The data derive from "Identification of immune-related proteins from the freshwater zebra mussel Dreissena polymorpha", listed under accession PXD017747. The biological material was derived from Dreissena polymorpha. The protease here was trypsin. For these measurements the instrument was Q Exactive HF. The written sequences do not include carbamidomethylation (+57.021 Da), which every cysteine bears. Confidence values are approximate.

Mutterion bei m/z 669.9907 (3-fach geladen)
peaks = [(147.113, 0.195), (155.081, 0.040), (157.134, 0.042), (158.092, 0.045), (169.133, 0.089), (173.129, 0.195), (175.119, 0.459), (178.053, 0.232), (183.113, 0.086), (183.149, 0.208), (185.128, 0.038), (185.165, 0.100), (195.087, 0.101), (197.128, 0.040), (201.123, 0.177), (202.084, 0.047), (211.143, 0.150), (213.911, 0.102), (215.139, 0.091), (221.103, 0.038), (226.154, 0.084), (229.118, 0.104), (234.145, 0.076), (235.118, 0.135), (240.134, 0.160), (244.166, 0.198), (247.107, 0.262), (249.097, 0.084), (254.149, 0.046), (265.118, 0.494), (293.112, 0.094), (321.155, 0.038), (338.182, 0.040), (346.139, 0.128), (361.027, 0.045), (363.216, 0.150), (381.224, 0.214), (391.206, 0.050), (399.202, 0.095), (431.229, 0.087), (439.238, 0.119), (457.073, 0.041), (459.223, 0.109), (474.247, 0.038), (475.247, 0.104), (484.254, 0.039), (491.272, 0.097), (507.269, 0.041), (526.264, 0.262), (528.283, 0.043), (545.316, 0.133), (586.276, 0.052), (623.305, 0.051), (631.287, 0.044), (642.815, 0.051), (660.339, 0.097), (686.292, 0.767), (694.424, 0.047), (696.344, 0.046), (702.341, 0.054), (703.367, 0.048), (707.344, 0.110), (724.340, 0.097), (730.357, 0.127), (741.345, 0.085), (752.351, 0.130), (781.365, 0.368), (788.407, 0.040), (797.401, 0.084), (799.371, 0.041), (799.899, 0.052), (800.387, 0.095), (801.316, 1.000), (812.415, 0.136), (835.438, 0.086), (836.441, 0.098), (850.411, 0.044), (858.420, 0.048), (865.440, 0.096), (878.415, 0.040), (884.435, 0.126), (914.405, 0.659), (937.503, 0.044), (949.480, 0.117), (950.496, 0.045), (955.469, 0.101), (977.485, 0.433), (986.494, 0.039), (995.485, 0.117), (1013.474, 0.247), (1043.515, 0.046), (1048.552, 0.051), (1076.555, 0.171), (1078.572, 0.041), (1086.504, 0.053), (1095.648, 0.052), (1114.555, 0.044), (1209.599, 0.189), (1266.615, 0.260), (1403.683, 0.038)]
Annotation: 175.12 = y1, 338.18 = y2, 439.24 = y3, 526.26 = y4, 686.29 = y5, 801.32 = y6, 914.41 = y7, 1013.47 = y8, 1209.60 = y10, 1266.62 = y11, 1403.68 = y12, 702.34 = y12^2+, 858.42 = y15^2+, 293.11 = b2, 799.37 = b7, 995.49 = b9, 158.09 = y1-NH3, 321.16 = y2-NH3, 346.14 = b3-H2O, 459.22 = b4-H2O, 724.34 = b6-H2O, 781.37 = b7-H2O, 878.42 = b8-H2O, 977.49 = b9-H2O, 1076.56 = b10-H2O, 265.12 = a2, 155.08 = int. GP, 157.13 = int. AL-CO, 169.13 = int. PV-CO, 185.13 = int. AL, 195.09 = int. HG, 197.13 = int. PV, 201.12 = int. ID-CO, 229.12 = int. ID, 254.15 = int. GPV, 391.21 = int. HGPV
Candidate: EYALQHGPVVIDCSTYR
Confidence in the match: confident, 99%
Mods: only the fixed ones
Elemental formula: C88H134N24O28S
Error: -0.9 ppm
Matched intensity: 54%
Backbone bonds with an ion: 12 of 16
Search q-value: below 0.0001
Neutral mass: 2006.950 Da